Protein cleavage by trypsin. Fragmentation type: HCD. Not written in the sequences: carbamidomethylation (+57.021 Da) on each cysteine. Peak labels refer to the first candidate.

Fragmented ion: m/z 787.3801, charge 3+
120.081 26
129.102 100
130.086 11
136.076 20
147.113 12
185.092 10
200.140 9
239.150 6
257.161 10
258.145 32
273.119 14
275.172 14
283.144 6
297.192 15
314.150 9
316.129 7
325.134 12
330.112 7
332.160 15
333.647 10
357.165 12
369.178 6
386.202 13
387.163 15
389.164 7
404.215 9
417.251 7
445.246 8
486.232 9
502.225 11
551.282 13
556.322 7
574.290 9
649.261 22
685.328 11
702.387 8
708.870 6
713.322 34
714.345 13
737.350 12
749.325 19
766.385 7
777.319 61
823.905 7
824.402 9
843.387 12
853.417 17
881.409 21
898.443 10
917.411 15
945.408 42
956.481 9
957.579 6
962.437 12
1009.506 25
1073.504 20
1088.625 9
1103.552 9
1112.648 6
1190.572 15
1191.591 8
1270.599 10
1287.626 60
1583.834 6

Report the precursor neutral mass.
2359.118 Da = 3 × (m/z − 1.00728).

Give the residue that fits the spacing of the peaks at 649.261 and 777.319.
Difference 128.058, in line with glutamine (Q) (residue mass 128.059).

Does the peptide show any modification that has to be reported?
Yes. Reportable: oxidation on M5.

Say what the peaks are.
| m/z | ion |
|---|---|
| 147.113 | y1 +K |
| 275.172 | y2 +Q |
| 404.215 | y3 +E |
| 551.282 | y4 +F |
| 714.345 | y5 +Y |
| 843.387 | y6 +E |
| 956.481 | y7 +L |
| 1190.572 | y9 +SF |
| 1287.626 | y10 +P |
| 502.225 | b4 |
| 649.261 | b5 +M(+15.99) |
| 325.134 | b5²⁺ |
| 777.319 | b6 +Q |
| 389.164 | b6²⁺ |
| 945.408 | b8 +PA |
| 1073.504 | b9 +K |
| 129.102 | y1-H2O |
| 130.086 | y1-NH3 |
| 257.161 | y2-H2O |
| 258.145 | y2-NH3 |
| 386.202 | y3-H2O |
| 1270.599 | y10-NH3 |
| 316.129 | b5-H2O²⁺ |
| 713.322 | b6-CH4SO |
| 881.409 | b8-CH4SO |
| 1009.506 | b9-CH4SO |
| 749.325 | a6 |
| 917.411 | a8 |
| 185.092 | internal PS |
| 200.140 | internal AK |
| 297.192 | internal PAK |
| 314.150 | internal PSF-H2O |
| 332.160 | internal PSF |
| 445.246 | internal PSFL |
| 574.290 | internal PSFLE |
| 737.350 | internal PSFLEY |
| 120.081 | immonium F |
| 136.076 | immonium Y |

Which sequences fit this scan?
RDETM(+15.99)QPAKPSFLEYFEQK
Confidence: very high

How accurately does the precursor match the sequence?
The expected m/z is 787.3791, making the error +1.3 ppm.

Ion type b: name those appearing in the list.
b4, b5, b6, b8 and b9.

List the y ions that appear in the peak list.
y1, y2, y3, y4, y5, y6, y7, y9 and y10.